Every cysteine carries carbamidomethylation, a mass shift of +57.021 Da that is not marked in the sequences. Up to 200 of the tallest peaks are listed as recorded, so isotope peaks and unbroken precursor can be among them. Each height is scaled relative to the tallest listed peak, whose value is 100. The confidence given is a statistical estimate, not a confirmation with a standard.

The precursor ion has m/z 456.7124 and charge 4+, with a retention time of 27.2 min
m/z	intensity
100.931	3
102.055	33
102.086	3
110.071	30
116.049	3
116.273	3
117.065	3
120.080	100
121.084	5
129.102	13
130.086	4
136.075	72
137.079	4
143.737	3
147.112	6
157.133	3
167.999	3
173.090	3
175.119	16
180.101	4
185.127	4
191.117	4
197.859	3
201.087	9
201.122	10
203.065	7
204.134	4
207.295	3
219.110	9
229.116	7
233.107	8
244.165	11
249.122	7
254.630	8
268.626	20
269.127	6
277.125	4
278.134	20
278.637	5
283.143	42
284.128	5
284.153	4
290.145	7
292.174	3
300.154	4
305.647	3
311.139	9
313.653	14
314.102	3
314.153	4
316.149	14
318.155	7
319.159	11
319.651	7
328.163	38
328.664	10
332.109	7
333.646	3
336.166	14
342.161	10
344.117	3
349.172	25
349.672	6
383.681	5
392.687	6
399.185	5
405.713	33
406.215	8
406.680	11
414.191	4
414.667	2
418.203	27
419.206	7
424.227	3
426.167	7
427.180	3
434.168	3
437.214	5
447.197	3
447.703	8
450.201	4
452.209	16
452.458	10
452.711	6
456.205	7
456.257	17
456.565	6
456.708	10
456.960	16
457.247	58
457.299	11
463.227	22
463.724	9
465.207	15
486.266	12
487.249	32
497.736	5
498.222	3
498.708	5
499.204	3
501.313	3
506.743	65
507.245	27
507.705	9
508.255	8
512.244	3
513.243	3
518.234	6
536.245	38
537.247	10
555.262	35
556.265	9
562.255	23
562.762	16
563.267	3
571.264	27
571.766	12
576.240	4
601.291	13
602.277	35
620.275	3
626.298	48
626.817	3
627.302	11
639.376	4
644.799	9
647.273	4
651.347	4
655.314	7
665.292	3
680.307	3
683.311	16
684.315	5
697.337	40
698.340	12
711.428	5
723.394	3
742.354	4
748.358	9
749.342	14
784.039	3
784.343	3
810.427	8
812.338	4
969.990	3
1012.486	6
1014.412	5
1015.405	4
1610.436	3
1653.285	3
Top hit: (ac)-RHEAFESDLAAHQDR (good)
Modifications: acetylation on the N-terminus; Elemental formula: C76H114N26O27; Intensity explained: 49%; Protein match: Alpha-actinin-3 (ACTN3, Q08043); Protein's organism: Homo sapiens; Neutral mass: 1822.820 Da; Residues whose order the peaks leave open: R1-A4
Peak labels: 102.055 is imm. E; 110.071 is imm. H; 120.080 is imm. F; 121.084 is imm. F isotope; 157.133 is LA-CO internal; 173.090 is EA-CO internal; 175.119 is y1; 185.127 is LA internal; 191.117 is AF-CO internal; 201.087 is EA internal; 201.122 is DL-CO internal; 203.065 is SD internal; 219.110 is AF internal; 229.116 is DL internal; 278.134 is y4++; 278.637 is y4++ isotope; 290.145 is y2; 300.154 is DLA internal; 313.653 is y5++; 314.153 is y5++ isotope; 316.149 is SDL internal; 332.109 is ESD internal; 349.172 is y6++; 349.672 is y6++ isotope; 405.713 is y7++; 406.215 is y7++ isotope; 418.203 is y3; 419.206 is y3 isotope; 450.201 is b7++; 452.209 is precursor-H2O++++; 452.458 is precursor-NH3++++; 452.711 is precursor-NH3++++ isotope; 463.227 is y8++; 463.724 is y8++ isotope; 497.736 is y9-H2O++; 498.708 is b8-H2O++; 506.743 is y9++; 507.245 is y9++ isotope; 512.244 is b13+++; 555.262 is y4; 556.265 is y4 isotope; 562.255 is y10-H2O++; 562.762 is y10-H2O++ isotope; 563.267 is y10-H2O++ 2nd isotope; 571.264 is y10++; 571.766 is y10++ isotope; 626.298 is y5; 627.302 is y5 isotope; 644.799 is y11++; 697.337 is y6; 698.340 is y6 isotope; 810.427 is y7; 1012.486 is y9

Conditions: Species sampled: Homo sapiens. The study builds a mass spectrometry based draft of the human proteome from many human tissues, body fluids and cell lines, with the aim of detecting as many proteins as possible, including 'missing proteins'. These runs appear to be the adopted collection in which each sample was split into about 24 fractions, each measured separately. The proteins underwent trypsin digestion. For these spectra the fragmentation method was HCD.